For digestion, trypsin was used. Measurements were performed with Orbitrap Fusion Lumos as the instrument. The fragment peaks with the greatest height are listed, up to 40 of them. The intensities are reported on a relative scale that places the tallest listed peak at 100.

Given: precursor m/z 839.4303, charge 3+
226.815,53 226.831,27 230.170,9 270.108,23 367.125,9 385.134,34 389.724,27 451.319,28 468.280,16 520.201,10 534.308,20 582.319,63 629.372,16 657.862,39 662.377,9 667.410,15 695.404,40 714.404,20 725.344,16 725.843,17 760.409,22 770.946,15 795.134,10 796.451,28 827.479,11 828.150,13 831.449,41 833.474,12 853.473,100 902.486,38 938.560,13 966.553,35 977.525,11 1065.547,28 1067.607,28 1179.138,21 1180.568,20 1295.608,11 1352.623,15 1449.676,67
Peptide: (tmtpro)-YNITGITPGDDYAAMNQVLR, 99%
Calculated mass: 2515.2702 Da
Precursor mass error: -0.4 ppm
Share of listed intensity explained: 66%
Observed mass: 2515.269 Da
Stretches of unproven order: N16-R20
Fragment ions:
mz,ion
270.108,int. PGD
385.134,int. PGDD
468.280,b1
582.319,b2
629.372,y5
667.410,a3
695.404,b3
725.344,y13++
725.843,y13++ M+1
760.409,y6
796.451,b4
831.449,y7
853.473,b5
902.486,y8
938.560,a6
966.553,b6
1065.547,y9
1067.607,b7
1180.568,y10
1295.608,y11
1352.623,y12
1449.676,y13